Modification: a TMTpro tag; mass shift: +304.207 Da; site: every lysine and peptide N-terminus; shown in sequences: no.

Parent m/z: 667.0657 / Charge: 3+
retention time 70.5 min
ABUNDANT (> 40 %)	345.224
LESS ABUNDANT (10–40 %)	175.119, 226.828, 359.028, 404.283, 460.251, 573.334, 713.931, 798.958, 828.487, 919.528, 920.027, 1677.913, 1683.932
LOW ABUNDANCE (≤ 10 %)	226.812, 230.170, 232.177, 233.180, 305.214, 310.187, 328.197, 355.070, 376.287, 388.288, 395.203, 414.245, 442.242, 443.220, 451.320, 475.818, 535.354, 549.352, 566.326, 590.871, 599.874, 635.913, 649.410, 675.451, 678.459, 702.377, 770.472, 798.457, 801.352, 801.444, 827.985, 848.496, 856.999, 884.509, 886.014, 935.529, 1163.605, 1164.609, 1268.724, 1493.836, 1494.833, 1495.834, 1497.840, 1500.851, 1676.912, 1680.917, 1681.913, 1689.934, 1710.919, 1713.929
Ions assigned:
ion	m/z
y1	175.119
cleaved tag	305.214
y3-17	328.197
y3	345.224
a1	376.287
b1	404.283
y4-18	442.242
y4-17	443.220
y4	460.251
b4^2+	475.818
b5^2+	549.352
y5	573.334
b6-18^2+	590.871
b6^2+	599.874
b7^2+	649.410
y6	702.377
b8^2+	713.931
b9^2+	770.472
y12^2+	798.457
y7	801.444
b10^2+	827.985
b10^2+ M+1	828.487
y11	1163.605
y11 M+1	1164.609
Shortlist:
- VKGGFTVELN(+0.98)GIR (prob. 99%)
Modifications: deamidation on N10
Elemental formula: C78[13C]14H153N19[15N]4O25
Calculated monoisotopic mass: 1998.1759 Da
Error: -0.3 ppm
Share of listed intensity explained: 54%
Backbone bonds with an ion: 10 of 12
Order not fixed by the main ion series: G11-I12

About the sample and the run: Proteins were proteolysed with trypsin. MS used: Orbitrap Fusion Lumos.